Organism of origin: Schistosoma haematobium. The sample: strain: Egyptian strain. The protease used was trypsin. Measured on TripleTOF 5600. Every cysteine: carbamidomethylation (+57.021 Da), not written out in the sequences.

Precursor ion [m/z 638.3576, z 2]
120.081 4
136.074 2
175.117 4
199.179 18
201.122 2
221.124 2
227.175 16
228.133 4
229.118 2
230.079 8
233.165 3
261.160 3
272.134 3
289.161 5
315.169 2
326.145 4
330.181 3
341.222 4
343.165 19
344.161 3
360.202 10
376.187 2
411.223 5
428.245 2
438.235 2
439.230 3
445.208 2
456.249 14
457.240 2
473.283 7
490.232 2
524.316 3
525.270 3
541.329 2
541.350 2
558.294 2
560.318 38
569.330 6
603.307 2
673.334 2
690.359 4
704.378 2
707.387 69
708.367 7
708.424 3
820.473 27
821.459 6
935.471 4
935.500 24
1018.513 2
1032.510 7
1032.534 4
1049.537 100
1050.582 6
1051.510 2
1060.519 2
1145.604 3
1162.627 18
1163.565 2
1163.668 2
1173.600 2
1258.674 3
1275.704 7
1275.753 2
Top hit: ILNDLFSLANR, 99%
Modified residues: none
Explained intensity: 82%
Cleavages seen: 10 of 10
Measured neutral mass: 1274.701 Da
Annotation: y1 = 175.12, y2 = 289.16, y3 = 360.20, y4 = 473.28, y5 = 560.32, y6 = 707.39, y7 = 820.47, y8 = 935.50, y9 = 1049.54, y9++ = 525.27, y10 = 1162.63, b2 = 227.18, b3 = 341.22, b4 = 456.25, b5 = 569.33, y2-NH3 = 272.13, y6-NH3 = 690.36, y9-NH3 = 1032.51, y10-NH3 = 1145.60, b4-H2O = 438.24, a2 = 199.18, prec = 1275.70, internal-DL = 229.12, internal-ND = 230.08, internal-LF-CO = 233.17, internal-LF = 261.16, internal-LND = 343.17, internal-DLF = 376.19, internal-NDLF = 490.23, immonium F = 120.08